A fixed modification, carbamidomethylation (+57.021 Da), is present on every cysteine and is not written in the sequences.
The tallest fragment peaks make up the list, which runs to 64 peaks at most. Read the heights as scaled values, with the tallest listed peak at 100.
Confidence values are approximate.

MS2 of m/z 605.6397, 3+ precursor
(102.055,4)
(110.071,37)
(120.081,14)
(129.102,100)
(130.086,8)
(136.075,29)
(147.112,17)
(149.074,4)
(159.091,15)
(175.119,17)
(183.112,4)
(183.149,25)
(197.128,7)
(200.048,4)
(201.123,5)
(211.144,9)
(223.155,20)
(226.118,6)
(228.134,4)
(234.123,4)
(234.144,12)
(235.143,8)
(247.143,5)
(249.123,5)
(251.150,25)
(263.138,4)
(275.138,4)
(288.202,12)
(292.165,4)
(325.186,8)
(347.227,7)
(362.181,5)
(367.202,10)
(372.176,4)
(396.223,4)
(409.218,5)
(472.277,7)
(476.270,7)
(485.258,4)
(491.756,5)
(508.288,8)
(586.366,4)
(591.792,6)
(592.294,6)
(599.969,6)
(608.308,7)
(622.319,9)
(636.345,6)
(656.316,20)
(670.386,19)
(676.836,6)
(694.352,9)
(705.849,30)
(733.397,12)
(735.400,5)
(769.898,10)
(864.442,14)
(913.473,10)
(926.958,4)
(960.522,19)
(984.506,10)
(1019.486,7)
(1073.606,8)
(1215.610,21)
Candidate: EFKVEAEVGAPQVAYR with a sodium ion in place of a proton (+21.982 Da); the site is not settled
Confidence: very likely, 90%
Neutral mass: 1813.897 Da
Annotation: 102.055 = a1, 120.081 = immonium F, 136.075 = immonium Y, 175.119 = y1, 226.118 = internal GAP, 228.134 = internal VGA, 249.123 = a2, 325.186 = internal PQV, 367.202 = y6^2, 396.223 = internal APQV, 409.218 = y3, 508.288 = y4, 591.792 = y11^2, 592.294 = y11^2 M+1, 636.345 = y5, 656.316 = y12^2, 705.849 = y13^2, 733.397 = y6, 769.898 = y14^2, 960.522 = y9

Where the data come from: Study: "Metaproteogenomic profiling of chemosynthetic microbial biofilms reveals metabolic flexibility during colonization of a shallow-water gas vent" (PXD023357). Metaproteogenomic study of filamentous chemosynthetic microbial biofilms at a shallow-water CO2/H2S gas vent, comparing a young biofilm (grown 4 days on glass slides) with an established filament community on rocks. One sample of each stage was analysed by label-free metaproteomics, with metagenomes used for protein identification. Recorded for this sample: organism: microbial mat metagenome (Epsilon- and Gammaproteobacteria); material: filamentous microbial biofilm; setting: shallow-water marine gas vent, about 3 m depth; extract: total protein, Laemmli buffer and urea, in-gel trypsin digest; method: label-free nanoLC-MS/MS, C18, Q Exactive HF, data-dependent acquisition. Cleaved with trypsin.